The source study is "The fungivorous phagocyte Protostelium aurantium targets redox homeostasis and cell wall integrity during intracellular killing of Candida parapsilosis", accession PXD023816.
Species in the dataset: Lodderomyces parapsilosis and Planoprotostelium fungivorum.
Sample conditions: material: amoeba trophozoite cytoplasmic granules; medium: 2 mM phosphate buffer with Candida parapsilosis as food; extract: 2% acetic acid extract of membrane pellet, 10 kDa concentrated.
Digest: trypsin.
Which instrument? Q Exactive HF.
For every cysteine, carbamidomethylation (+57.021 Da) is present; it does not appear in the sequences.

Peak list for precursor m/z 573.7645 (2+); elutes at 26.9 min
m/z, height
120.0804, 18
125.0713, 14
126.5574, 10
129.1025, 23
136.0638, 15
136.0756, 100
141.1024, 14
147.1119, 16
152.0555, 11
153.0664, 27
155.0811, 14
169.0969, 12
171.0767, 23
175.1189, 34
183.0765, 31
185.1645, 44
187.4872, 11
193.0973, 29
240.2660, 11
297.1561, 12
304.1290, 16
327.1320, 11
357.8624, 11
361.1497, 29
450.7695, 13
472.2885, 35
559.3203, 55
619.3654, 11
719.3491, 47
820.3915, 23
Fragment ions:
* 175.1189 = y1
* 472.2885 = y4
* 559.3203 = y5
* 719.3491 = y6
* 820.3915 = y7
* 183.0765 = b2
* 327.1320 = b4
* 155.0811 = a2
Ranked matches: {"[Gln->pyro-Glu]-QAGSTCSPSLR": "99%"}
Modifications: cyclisation to pyroglutamate on the N-terminus
Molecular formula: C45H75N15O18S
Monoisotopic mass: 1145.5135 Da
Bond coverage: 6 of 10
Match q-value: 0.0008
Observed mass: 1145.514 Da